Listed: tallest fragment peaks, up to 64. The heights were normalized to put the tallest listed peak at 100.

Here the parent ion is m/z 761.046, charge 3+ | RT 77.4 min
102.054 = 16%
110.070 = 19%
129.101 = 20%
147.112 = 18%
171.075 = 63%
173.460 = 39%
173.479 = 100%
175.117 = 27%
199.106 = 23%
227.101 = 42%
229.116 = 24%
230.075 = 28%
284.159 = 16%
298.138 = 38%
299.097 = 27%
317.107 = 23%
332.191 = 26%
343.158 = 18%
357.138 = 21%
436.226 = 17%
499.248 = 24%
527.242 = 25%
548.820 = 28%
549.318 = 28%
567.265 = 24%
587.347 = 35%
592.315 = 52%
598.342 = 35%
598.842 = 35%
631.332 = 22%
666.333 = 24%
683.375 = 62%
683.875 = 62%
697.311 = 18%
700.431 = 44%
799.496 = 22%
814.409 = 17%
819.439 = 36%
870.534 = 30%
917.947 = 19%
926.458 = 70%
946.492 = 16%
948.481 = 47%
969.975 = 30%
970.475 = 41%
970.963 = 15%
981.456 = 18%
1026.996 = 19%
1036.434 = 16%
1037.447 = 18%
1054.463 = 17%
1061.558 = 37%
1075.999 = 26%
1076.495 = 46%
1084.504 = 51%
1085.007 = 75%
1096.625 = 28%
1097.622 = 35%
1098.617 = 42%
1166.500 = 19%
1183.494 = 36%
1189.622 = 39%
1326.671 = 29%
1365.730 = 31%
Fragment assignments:
1085.01 y18^2 13C
926.46 y15^2
592.32 y5
1084.50 y18^2
948.48 y8
1076.50 y18-NH3^2 13C
970.48 y16^2 13C
1189.62 y10
1061.56 y9
819.44 y7
969.98 y16^2
1326.67 y11
175.12 y1
299.10 int N[Deamidated]NS-H2O
1076.00 y18-NH3^2
527.24 b5
229.12 b2
499.25 a5
317.11 int N[Deamidated]NS
1027.00 y17^2
110.07 imm H
917.95 y15-NH3^2
343.16 b3
102.05 imm E
Possible peptides:
#1 IN[Deamidated]NSPQNWHQLENIGNFVR (confidence 90%)
Mods: deamidation on N2; Molecular formula: C100H149N31O31; Calculated mass: 2280.1036 Da; Intensity explained: 40%; Cleavages seen: 12 of 18; Neutral mass: 2280.116 Da; Stretches of unproven order: Q6-W8, N13-I14, G15-V18

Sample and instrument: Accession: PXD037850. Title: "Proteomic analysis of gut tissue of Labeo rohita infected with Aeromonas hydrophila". Derived from Labeo rohita. Sample details: material: intestine tissue; treatment: vehicle (PBS injection); time: 48 hours post infection. The peptides come from proteins digested with trypsin. Acquisition: HCD on Orbitrap Fusion.